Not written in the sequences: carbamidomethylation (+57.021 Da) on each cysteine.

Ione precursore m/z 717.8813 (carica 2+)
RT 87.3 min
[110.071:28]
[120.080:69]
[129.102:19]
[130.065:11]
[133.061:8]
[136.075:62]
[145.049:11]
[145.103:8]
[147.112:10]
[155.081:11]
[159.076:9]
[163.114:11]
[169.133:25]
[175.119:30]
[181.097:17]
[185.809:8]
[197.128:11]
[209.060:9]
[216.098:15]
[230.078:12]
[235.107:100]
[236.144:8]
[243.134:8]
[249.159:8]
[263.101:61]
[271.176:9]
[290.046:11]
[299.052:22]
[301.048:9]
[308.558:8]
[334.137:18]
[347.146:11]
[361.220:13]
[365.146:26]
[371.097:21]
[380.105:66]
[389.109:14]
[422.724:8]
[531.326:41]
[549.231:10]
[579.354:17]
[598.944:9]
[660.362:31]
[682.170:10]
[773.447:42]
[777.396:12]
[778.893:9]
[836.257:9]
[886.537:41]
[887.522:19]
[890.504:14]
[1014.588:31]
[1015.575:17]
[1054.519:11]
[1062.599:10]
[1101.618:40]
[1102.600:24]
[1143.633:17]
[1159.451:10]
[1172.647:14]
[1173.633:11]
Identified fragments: immonium F = 120.08, int AS = 159.08, y1 = 175.12, int ASG = 216.10, a2 = 235.11, int IE = 243.13, b2 = 263.10, b3 = 334.14, y3 = 361.22, y5 = 531.33, b6 = 549.23, y6 = 660.36, y7 = 773.45, y8 = 886.54, y10 = 1014.59, y11 = 1101.62, y12 = 1172.65, b12 = 1173.63
Candidate peptides:
1) DFASGALIEGIVSR: firm
Elemental formula: C63H103N17O21
Intensity explained: 47%
Stretches of unproven order: D1-F2, G5-A6, G10-I11

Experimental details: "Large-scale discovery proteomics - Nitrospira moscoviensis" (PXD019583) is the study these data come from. This one is from Nitrospira moscoviensis. Sample details: run type: fraction series; strain: M-1; genome: NZ_CP011801.1; material: cells; medium: NOB mineral salts medium with nitrite; setting: membrane bioreactor, steady state; extract: soluble protein fraction, high pH reversed-phase fractionated; fraction: high pH fraction 8. Peptides were produced with trypsin as the protease. Measured on Q Exactive.